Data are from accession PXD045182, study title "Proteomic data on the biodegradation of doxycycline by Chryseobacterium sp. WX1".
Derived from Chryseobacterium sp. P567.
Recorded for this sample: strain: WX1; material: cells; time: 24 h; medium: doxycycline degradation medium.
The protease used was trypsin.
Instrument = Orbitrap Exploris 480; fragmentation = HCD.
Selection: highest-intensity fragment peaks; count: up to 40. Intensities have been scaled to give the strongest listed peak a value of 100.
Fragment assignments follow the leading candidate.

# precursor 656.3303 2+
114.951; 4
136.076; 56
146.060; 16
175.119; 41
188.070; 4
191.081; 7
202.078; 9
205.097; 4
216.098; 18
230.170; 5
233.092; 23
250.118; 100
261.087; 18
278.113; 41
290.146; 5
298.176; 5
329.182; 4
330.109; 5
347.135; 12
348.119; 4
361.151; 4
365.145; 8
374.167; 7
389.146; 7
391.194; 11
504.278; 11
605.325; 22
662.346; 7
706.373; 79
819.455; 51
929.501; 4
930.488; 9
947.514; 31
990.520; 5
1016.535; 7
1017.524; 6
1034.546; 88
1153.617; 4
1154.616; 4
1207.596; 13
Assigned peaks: {"y_1": 175.119, "y_2": 290.146, "y_3": 391.194, "y_4": 504.278, "y_5": 605.325, "y_6": 706.373, "y_7": 819.455, "y_8": 947.514, "y_9": 1034.546, "b_2": 278.113, "b_3": 365.145, "y_3-NH3": 374.167, "y_8-H2O": 929.501, "y_8-NH3": 930.488, "y_9-H2O": 1016.535, "y_9-NH3": 1017.524, "b_2-NH3": 261.087, "b_3-H2O": 347.135, "b_3-NH3": 348.119, "a_2": 250.118, "internal-SQ": 216.098, "internal-SQI": 329.182, "Y immonium": 136.076}
Proposed sequence: NYSQITTLTDR
Probability: 0.99
Could also be: none in contention
Monoisotopic mass: 1310.6466 Da
Explained intensity: 83%
Residues whose order the peaks leave open: N1-Y2